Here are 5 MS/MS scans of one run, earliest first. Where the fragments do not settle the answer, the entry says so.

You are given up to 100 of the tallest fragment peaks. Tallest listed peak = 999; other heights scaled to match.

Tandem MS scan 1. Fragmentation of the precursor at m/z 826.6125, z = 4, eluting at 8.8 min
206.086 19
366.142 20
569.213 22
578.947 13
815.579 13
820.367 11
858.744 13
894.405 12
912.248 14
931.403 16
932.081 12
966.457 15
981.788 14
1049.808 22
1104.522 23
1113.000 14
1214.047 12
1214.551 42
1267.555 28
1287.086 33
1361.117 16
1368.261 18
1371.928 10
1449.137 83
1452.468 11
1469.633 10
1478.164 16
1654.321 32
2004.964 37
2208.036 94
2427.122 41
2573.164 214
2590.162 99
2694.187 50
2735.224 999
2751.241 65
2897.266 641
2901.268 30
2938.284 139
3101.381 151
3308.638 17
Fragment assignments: none
Putative IDs: no reliable match

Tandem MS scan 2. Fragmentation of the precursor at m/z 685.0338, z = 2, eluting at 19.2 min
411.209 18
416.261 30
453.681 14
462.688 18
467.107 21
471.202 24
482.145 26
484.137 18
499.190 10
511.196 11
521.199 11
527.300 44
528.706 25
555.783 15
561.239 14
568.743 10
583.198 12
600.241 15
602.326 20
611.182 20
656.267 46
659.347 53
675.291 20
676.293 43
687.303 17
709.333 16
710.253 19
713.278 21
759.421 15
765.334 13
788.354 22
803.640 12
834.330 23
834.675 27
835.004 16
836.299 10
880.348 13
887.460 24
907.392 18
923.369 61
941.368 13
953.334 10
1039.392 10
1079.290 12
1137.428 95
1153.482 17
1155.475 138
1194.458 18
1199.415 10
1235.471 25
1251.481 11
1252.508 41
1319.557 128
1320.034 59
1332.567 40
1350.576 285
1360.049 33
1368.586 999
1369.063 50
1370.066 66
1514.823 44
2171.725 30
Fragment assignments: none
Putative IDs: not identified

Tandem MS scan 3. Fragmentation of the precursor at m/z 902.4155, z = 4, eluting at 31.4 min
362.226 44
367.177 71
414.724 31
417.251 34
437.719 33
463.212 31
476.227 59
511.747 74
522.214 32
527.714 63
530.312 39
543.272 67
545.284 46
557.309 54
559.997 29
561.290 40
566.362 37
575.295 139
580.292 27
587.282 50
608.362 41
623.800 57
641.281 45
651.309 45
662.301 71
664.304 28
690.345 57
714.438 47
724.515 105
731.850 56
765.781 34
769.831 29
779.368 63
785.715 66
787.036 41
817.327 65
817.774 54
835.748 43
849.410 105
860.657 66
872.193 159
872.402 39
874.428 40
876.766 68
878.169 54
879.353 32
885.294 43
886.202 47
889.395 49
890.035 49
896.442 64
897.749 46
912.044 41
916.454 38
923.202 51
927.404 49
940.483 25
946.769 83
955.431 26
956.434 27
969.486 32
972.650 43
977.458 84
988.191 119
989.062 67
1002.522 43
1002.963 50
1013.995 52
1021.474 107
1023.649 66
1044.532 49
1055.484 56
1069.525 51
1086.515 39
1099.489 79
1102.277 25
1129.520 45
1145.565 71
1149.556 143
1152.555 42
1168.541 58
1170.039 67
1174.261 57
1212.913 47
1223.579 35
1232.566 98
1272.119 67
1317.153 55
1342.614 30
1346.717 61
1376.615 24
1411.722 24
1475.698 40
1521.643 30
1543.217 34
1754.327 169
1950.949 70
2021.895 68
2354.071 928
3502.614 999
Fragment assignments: none
Putative IDs: unassigned

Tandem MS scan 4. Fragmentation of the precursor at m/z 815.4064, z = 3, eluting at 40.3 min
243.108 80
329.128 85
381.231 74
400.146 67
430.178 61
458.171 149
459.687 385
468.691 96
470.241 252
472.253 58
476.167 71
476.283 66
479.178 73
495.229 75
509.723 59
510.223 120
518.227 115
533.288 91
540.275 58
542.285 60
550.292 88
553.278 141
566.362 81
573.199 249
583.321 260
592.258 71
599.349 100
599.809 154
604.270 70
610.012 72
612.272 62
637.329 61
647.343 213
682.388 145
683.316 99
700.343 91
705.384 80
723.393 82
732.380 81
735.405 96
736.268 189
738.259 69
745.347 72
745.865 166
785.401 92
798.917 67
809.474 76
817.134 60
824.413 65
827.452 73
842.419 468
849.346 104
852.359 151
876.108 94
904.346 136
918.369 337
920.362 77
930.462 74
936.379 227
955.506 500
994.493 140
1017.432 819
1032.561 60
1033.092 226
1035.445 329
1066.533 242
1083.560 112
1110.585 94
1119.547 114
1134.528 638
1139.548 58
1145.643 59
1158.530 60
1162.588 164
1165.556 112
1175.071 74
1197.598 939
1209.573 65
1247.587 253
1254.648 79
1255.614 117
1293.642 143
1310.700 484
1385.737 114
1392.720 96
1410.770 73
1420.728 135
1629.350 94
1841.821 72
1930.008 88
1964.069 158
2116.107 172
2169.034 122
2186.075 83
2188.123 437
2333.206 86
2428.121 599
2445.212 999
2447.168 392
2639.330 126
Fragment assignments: none
Putative IDs: unassigned

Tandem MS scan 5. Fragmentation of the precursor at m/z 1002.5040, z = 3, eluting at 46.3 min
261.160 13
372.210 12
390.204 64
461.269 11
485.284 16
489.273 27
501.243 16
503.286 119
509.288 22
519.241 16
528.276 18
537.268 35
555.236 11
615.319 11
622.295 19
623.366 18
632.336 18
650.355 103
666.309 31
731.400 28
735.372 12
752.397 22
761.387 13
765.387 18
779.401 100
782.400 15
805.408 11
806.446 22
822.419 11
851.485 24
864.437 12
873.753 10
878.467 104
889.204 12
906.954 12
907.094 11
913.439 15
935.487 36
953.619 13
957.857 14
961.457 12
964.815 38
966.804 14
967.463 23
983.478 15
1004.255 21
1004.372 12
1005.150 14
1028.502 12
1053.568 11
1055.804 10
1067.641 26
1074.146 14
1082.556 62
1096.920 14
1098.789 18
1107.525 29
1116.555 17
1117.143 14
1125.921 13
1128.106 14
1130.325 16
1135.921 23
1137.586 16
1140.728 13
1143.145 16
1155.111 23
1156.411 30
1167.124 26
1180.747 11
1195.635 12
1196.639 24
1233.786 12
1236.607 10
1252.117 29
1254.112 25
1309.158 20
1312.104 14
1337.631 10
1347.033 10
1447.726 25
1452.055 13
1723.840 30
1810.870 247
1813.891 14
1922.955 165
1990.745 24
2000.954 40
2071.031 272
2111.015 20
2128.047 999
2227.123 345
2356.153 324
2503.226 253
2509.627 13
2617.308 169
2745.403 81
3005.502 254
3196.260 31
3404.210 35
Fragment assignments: 1107.525 (y_8); 1723.840 (y_14); 1810.870 (y_15 +S); 2071.031 (y_17 +FL); 2128.047 (y_18 +G); 2227.123 (y_19 +V); 2356.153 (y_20 +E); 2503.226 (y_21 +F); 1252.117 (y_21^2); 964.815 (y_24^3 +FEL); 261.160 (b_2 +IF); 390.204 (b_3 +E); 503.286 (b_4 +L); 650.355 (b_5 +F); 779.401 (b_6 +E); 878.467 (b_7 +V); 935.487 (b_8 +G); 1082.556 (b_9 +F); 1195.635 (b_10 +L); 2111.015 (y_18-NH3); 761.387 (b_6-H2O); 3005.502 (prec); 489.273 (internal LFEV); 519.241 (internal ELFE); 537.268 (internal FELF)
Putative IDs:
1. IFELFEVGFLSPATFTVYEYHRPDK, fairly confident
Calculated mass: 3004.5011 Da
Precursor mass error: -3.6 ppm
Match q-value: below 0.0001
Order taken from the database: P12-V17, Y18-K25

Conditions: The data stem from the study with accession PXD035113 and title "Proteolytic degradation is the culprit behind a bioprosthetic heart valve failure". The sample derives from Homo sapiens. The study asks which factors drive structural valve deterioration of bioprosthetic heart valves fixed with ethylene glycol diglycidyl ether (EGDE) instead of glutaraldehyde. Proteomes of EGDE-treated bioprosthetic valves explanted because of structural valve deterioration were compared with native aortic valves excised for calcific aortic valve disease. Leaflet tissue homogenised in T-PER with protease inhibitors, acetone precipitation, urea, DTT/iodoacetamide, trypsin digestion, C18 ZipTip desalting; nanoUHPLC C18 (Bruker Fifteen column), timsTOF Pro DDA-PASEF, positive mode. Digest: trypsin.